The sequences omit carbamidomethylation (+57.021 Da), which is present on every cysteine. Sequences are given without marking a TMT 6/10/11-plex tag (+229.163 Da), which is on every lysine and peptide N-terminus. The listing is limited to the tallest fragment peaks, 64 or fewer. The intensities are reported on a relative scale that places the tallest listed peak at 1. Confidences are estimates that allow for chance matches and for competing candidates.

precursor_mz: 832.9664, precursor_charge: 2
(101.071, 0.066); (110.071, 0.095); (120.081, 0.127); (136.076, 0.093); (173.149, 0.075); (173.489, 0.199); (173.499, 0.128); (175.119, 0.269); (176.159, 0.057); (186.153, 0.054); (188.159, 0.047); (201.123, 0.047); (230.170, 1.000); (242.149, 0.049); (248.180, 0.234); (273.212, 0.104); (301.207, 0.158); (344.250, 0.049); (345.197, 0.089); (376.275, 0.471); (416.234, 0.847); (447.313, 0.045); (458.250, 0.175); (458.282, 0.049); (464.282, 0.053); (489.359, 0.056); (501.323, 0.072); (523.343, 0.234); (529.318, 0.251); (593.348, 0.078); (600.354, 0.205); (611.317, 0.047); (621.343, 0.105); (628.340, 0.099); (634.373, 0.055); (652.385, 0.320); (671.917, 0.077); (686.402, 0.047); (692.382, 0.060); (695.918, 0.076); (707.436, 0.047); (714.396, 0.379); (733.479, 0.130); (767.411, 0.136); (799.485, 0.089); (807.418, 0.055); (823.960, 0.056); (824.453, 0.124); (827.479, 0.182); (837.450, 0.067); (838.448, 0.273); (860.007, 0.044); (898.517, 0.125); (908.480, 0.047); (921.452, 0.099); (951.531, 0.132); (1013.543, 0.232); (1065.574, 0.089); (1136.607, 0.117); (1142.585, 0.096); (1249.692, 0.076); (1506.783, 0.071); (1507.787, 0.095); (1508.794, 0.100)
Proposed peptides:
#1 ADIANLADEFK, confident, 99%
PTMs: only the fixed ones
Calculated mass: 1663.9187 Da
Precursor mass error: -0.3 ppm
Bond coverage: 10 of 10
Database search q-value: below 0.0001
Residues the ladder does not order: none
Assigned peaks: imm F at 120.08; cleaved tag at 230.17; a1 at 273.21; b1 at 301.21; y1 at 376.28; b2 at 416.23; a3 at 501.32; y2 at 523.34; b3 at 529.32; b4 at 600.35; y3-H2O at 634.37; y3 at 652.39; a5 at 686.40; b5 at 714.40; y4 at 767.41; a6 at 799.49; parent-H2O(2+) at 823.96; parent-NH3(2+) at 824.45; b6 at 827.48; y5 at 838.45; b7 at 898.52; y6 at 951.53; b8 at 1013.54; y7 at 1065.57; y8 at 1136.61; b9 at 1142.59; y9 at 1249.69

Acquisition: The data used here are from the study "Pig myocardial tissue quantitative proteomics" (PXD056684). Material from Sus scrofa domesticus was analysed. Experimental condition: strain: Large White; material: myocardial tissue. For digestion, trypsin was used. Fragmentation was carried out by HCD, with Orbitrap Fusion as the instrument.